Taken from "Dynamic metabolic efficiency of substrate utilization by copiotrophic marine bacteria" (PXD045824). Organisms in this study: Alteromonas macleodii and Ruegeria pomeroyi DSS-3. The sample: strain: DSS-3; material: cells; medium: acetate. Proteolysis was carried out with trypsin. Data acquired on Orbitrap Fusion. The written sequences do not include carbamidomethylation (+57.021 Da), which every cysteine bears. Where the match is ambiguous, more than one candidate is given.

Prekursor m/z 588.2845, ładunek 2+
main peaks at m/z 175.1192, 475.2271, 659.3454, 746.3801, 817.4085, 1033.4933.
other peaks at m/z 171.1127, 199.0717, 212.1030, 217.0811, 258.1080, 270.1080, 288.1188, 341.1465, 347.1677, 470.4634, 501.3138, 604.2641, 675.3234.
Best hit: AADTASAIQGDR (firm)
Modifications: none; Mass error: -2.9 ppm; Intensity explained: 78%; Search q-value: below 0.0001; Protein: Phosphoglycerate mutase family protein (SPO0404, Q5LWD8); Order not fixed by the main ion series: T4-A5, A7-I8, G10-D11
Fragment ions:
- 175.12: y1
- 199.07: int(DT-H2O)
- 217.08: int(DT)
- 258.11: b3
- 270.11: int(ADT-H2O)
- 288.12: int(ADT)
- 341.15: b4-H2O
- 347.17: y3
- 475.23: y4
- 659.35: y6
- 746.38: y7
- 1033.49: y10